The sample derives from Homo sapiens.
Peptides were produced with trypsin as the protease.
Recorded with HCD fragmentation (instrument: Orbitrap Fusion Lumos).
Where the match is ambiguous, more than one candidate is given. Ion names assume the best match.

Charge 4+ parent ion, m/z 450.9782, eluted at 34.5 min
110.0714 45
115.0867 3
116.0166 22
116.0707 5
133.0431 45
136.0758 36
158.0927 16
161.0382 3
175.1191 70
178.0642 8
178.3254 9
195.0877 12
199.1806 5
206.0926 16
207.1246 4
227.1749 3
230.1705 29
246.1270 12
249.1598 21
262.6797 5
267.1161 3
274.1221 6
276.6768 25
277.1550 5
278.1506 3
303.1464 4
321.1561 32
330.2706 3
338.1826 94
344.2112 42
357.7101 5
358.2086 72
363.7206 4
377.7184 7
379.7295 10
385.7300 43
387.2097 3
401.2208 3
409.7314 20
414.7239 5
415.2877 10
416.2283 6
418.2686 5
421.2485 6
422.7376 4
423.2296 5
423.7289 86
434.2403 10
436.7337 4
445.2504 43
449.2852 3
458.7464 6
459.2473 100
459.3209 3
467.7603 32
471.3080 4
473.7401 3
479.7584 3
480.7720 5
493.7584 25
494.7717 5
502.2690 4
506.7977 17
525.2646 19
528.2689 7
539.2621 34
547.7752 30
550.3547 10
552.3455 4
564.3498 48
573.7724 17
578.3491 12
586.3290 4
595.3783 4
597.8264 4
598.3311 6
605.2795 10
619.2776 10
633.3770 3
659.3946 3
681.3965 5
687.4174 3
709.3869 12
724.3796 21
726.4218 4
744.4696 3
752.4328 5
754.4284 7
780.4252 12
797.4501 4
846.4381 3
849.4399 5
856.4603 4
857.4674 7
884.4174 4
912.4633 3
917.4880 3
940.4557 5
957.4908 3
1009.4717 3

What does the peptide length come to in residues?
Residue count: 12.

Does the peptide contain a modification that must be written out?
Yes. Modification list: a TMT 6/10/11-plex tag on K3, carbamidomethylation on C7 and carbamidomethylation on C8.

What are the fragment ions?
* 110.07 = Imm-H
* 133.04 = Imm-C(cam)
* 136.08 = Imm-Y
* 158.09 = y1-NH3
* 175.12 = y1
* 195.09 = b2
* 199.18 = internal-LL-CO
* 227.17 = internal-LL
* 230.17 = whole tag
* 246.13 = internal-C(cam)L-CO
* 249.16 = internal-LY-CO
* 274.12 = internal-C(cam)L
* 276.68 = b3++
* 277.16 = internal-LY
* 321.16 = y2-NH3
* 338.18 = y2
* 358.21 = b4++
* 387.21 = internal-C(cam)LL
* 414.72 = b5-H2O++
* 415.29 = internal-GK(tmt)
* 423.73 = b5++
* 434.24 = y3-NH3
* 459.25 = b6++
* 539.26 = b7++
* 552.35 = b3
* 564.35 = y4
* 578.35 = internal-GK(tmt)Y
* 619.28 = b8++
* 709.39 = internal-GK(tmt)YM
* 724.38 = y5
* 884.42 = y6
* 917.49 = b6

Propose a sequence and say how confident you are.
HGK(tmt)YMAC(cam)C(cam)LLYR
Conf.: near certain

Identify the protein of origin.
Tubulin alpha-1A chain (TUBA1A, Q71U36), residues 309 to 320; it is shared, with other genes numbering 3.

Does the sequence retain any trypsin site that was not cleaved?
1 in total, after K3.